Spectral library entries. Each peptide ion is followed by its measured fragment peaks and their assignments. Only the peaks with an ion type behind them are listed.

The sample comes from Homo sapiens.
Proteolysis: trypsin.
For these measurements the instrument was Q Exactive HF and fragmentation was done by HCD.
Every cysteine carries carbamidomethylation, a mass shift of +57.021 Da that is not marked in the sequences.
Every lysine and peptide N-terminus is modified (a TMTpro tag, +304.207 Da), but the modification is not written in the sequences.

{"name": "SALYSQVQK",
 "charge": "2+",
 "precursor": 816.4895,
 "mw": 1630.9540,
 "peaks": {"305.215": [47, "intact tag"], "364.252": [8, "a1+"], "392.247": [48, "b1+"], "435.289": [11, "a2+"], "445.274": [7, "b2-H2O+"], "451.321": [100, "y1+"], "463.284": [51, "b2+"], "548.373": [16, "a3+"], "561.370": [8, "y2-H2O+"], "562.352": [16, "y2-NH3+"], "576.369": [75, "b3+"], "579.380": [48, "y2+"], "678.448": [31, "y3+"], "711.439": [13, "a4+"], "739.432": [53, "b4+"], "789.482": [8, "y4-NH3+"], "806.508": [14, "y4+"], "826.466": [25, "b5+"], "893.540": [33, "y5+"], "926.529": [8, "a6+"], "936.514": [17, "b6-H2O+"], "954.524": [43, "b6+"], "1025.603": [6, "a7+"], "1053.593": [33, "b7+"], "1056.604": [21, "y6+"], "1169.687": [8, "y7+"], "1181.654": [18, "b8+"], "1240.728": [9, "y8+"]}}
Estimated confidence: 0.99

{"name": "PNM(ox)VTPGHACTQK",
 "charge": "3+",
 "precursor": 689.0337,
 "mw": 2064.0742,
 "peaks": {"110.072": [100, "imm. H"], "209.103": [13, "internal HA"], "232.075": [7, "internal AC"], "292.141": [21, "internal PGH"], "305.214": [22, "intact tag"], "363.177": [13, "internal PGHA"], "451.321": [53, "y1+"], "488.315": [12, "a2+"], "516.311": [41, "b2+"], "524.781": [19, "y6++"], "562.352": [14, "y2-NH3+"], "577.802": [12, "b8++"], "579.380": [36, "y2+"], "599.350": [20, "b3-CH4SO+"], "601.819": [38, "y8++"], "613.321": [9, "b9++"], "652.344": [7, "y9++"], "663.348": [26, "b3+"], "667.700": [8, "parent-CH4SO+++"], "680.428": [45, "y3+"], "698.418": [28, "b4-CH4SO+"], "734.420": [8, "a4+"], "762.416": [21, "b4+"], "799.465": [57, "b5-CH4SO+"], "823.433": [6, "y4-NH3+"], "840.458": [53, "y4+"], "845.451": [7, "b5-H2O+"], "863.463": [59, "b5+"], "911.496": [71, "y5+"], "1017.540": [17, "b7+"], "1090.600": [6, "b8-CH4SO+"], "1105.576": [13, "y7+"], "1202.629": [38, "y8+"], "1303.673": [8, "y9+"]}}
Estimated confidence: 0.99

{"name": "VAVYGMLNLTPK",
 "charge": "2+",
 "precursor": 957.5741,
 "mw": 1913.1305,
 "peaks": {"104.053": [3, "imm. M"], "228.134": [3, "internal LN"], "305.215": [22, "intact tag"], "376.289": [12, "a1+"], "404.283": [33, "b1+"], "451.321": [32, "y1+"], "475.321": [37, "b2+"], "546.396": [4, "a3+"], "548.374": [100, "y2+"], "574.390": [34, "b3+"], "631.411": [3, "y3-H2O+"], "649.422": [15, "y3+"], "709.459": [3, "a4+"], "737.453": [17, "b4+"], "762.506": [5, "y4+"], "794.475": [18, "b5+"], "876.551": [6, "y5+"], "897.523": [5, "a6+"], "925.516": [19, "b6+"], "949.066": [4, "parent-NH3++"], "989.634": [3, "y6+"], "1038.599": [12, "b7+"], "1152.644": [16, "b8+"], "1177.697": [3, "y8+"], "1265.728": [10, "b9+"], "1340.759": [3, "y9+"], "1366.777": [7, "b10+"]}}
Estimated confidence: 0.99

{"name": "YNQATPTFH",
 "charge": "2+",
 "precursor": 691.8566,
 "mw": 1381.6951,
 "peaks": {"101.072": [4, "imm. Q"], "110.072": [46, "imm. H"], "120.081": [15, "imm. F"], "156.077": [100, "y1+"], "171.113": [6, "internal TP-CO"], "181.097": [11, "internal TP-H2O"], "199.108": [7, "internal TP"], "243.109": [3, "internal NQ"], "285.135": [9, "y2-H2O+"], "303.146": [24, "y2+"], "305.215": [6, "intact tag"], "328.166": [5, "y6-H2O++"], "346.177": [3, "internal PTF"], "404.194": [4, "y3+"], "440.283": [5, "a1+"], "468.278": [17, "b1+"], "483.236": [3, "y4-H2O+"], "501.246": [19, "y4+"], "554.327": [2, "a2+"], "582.322": [15, "b2+"], "602.295": [3, "y5+"], "682.386": [6, "a3+"], "710.381": [24, "b3+"], "753.423": [5, "a4+"], "764.393": [2, "b4-NH3+"], "781.418": [27, "b4+"], "854.472": [6, "a5+"], "864.454": [6, "b5-H2O+"], "882.466": [25, "b5+"], "1062.556": [3, "b7-H2O+"], "1080.571": [4, "b7+"]}}
Estimated confidence: 0.99